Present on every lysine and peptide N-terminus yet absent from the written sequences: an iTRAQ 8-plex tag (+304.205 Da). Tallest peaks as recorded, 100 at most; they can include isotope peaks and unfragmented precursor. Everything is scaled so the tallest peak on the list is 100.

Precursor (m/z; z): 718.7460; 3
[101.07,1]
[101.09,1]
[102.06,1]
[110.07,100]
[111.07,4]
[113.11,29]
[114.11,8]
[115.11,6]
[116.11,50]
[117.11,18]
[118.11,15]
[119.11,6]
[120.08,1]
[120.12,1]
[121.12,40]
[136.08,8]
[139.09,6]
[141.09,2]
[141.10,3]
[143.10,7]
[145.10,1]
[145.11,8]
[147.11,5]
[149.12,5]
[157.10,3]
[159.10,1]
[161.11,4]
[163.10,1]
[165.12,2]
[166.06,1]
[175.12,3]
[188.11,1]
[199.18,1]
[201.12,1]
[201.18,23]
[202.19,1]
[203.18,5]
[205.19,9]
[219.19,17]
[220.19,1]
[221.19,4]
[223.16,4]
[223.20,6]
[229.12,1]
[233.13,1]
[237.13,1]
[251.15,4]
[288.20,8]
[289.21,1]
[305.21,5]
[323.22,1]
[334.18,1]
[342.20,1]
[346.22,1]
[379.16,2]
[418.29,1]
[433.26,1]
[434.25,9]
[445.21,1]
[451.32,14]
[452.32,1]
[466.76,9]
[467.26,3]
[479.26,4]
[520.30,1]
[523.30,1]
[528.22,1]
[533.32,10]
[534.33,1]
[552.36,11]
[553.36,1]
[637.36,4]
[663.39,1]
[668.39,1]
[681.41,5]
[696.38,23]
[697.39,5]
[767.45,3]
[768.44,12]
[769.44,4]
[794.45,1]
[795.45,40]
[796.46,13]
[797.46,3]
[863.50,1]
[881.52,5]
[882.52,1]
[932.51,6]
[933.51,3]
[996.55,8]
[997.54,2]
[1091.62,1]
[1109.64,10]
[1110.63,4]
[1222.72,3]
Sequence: EVYVHILDLSETK
Confidence: 99%
Alternative assignments: -
Chemical formula: C84[13C]14H160N22[15N]2O29; Calculated mass: 2153.2193 Da; Error: -1.5 ppm; Backbone bonds with an ion: 12 of 12; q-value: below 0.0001; Protein: Dehydrogenase/reductase 12-like a (A0A3Q1EZH8); Protein's organism: Acanthochromis polyacanthus; Observed mass: 2153.216 Da; Stretches of unproven order: none
What each peak is: 110.07 imm. H | 116.11 reporter ion | 121.12 reporter ion | 795.45 b(4)+ | 113.11 reporter ion | 696.38 b(3)+ | 117.11 reporter ion | 118.11 reporter ion | 451.32 y(1)+ | 796.46 b(4)+ 13C | 768.44 y(4)+ | 552.36 y(2)+ | 533.32 b(2)+ | 1109.64 y(7)+ | 466.76 b(5)++ | 434.25 b(1)+ | 996.55 y(6)+ | 114.11 reporter ion | 136.08 imm. Y | 119.11 reporter ion | 115.11 reporter ion | 932.51 b(5)+ | 305.21 cleaved tag | 881.52 y(5)+ | 697.39 b(3)+ 13C | 681.41 y(3)+ | 223.16 HI-CO internal | 637.36 b(8)++ | 1110.63 y(7)+ 13C | 111.07 imm. H 13C | 769.44 y(4)+ 13C | 251.15 HI internal | 479.26 HILD internal | 467.26 b(5)++ 13C | 1222.72 y(8)+ | 797.46 b(4)+ 13C2 | 933.51 b(5)+ 13C | 997.54 y(6)+ 13C | 229.12 LD internal | 342.20 ILD internal | 882.52 y(5)+ 13C | 668.39 a(3)+ | 523.30 b(6)++ | 553.36 y(2)+ 13C | 102.06 imm. E | 237.13 VH internal | 201.12 LS internal | 452.32 y(1)+ 13C | 120.12 reporter ion | 1091.62 y(7)-H2O+

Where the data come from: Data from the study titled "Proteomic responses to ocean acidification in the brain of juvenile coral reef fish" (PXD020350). Material from Acanthochromis polyacanthus was analysed. The sample: material: whole brain; time: juvenile, 5 weeks old; extract: protein, tryptic peptides, SCX fractionated; mixed channels: control and elevated CO2 (short-term, long-term, inter-generational) for sensitive and tolerant parental phenotypes. Proteins were cut into peptides with trypsin. Spectra were acquired on Q Exactive HF.